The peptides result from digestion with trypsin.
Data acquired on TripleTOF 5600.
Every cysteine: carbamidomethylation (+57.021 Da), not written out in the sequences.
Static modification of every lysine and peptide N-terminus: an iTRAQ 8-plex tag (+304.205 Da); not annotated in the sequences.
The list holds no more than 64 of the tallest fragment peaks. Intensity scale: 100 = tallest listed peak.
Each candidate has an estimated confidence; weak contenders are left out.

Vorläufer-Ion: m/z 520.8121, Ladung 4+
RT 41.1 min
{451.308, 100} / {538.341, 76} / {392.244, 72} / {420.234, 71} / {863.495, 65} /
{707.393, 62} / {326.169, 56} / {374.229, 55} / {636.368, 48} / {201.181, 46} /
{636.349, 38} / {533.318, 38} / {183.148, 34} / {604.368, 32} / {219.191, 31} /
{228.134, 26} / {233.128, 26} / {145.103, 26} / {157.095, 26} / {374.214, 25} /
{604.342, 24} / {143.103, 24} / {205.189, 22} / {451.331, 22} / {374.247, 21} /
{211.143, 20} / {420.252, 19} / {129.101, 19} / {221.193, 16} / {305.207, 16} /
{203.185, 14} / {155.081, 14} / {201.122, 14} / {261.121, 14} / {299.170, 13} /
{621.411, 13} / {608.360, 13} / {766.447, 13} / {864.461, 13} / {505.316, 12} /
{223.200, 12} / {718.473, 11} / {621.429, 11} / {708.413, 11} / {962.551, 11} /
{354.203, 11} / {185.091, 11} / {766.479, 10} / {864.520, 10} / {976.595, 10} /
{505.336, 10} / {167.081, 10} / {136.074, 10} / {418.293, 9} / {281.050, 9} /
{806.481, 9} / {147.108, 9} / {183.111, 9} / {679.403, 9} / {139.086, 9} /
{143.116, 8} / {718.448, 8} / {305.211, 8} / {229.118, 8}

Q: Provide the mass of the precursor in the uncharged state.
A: 2079.219 Da, the result of (m/z minus 1.00728) times 4.

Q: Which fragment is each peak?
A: 538.341 is y2 +SK; 766.447 is y4 +DL; 976.595 is y6 +PL; 392.244 is b1 +S; 636.368 is b3 +PF; 707.393 is b4 +A; 806.481 is b5 +V; 863.495 is b6 +G; 962.551 is b7 +V; 608.360 is a3; 679.403 is a4; 228.134 is int. AVG; 299.170 is int. GVAA; 326.169 is int. PLD; 305.211 is cleaved tag

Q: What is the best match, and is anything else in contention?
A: SPFAVGVAAPLDLSK (confidence 0.99)